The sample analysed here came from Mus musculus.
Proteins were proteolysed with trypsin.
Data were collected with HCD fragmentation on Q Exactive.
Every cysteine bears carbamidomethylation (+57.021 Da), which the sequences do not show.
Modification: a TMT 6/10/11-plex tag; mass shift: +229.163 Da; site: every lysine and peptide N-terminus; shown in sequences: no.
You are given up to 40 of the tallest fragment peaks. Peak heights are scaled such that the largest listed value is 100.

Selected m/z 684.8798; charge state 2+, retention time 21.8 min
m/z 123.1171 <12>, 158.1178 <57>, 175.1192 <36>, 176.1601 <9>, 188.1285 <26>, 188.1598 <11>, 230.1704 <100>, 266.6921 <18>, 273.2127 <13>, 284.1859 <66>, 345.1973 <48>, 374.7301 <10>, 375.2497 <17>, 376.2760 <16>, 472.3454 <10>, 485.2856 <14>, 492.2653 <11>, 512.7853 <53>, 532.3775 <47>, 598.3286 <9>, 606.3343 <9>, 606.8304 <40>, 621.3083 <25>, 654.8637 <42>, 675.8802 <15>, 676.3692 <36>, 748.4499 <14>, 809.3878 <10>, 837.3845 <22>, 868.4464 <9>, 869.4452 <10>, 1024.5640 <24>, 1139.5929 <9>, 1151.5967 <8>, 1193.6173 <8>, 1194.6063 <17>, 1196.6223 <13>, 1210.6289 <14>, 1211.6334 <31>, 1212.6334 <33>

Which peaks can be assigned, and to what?
175.12 = y1, 230.17 = intact tag, 345.20 = b1, 374.73 = y4^2+, 492.27 = b2, 512.79 = y6^2+, 532.38 = y2, 621.31 = b3, 675.88 = prec-H2O^2+, 676.37 = prec-NH3^2+, 748.45 = y4, 809.39 = a5, 837.38 = b5, 1024.56 = y6

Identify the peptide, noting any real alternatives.
DFESEKR (confidence 0.95)

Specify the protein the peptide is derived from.
Unconventional myosin-XVIIIa (Myo18a, Q9JMH9), residues 1643 to 1649.

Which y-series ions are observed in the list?
y1, y2, y4 and y6.

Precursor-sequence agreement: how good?
Theory gives m/z 684.8798; the error is then 0.0 ppm.

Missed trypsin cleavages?
Yes; the enzyme missed 1, after K6.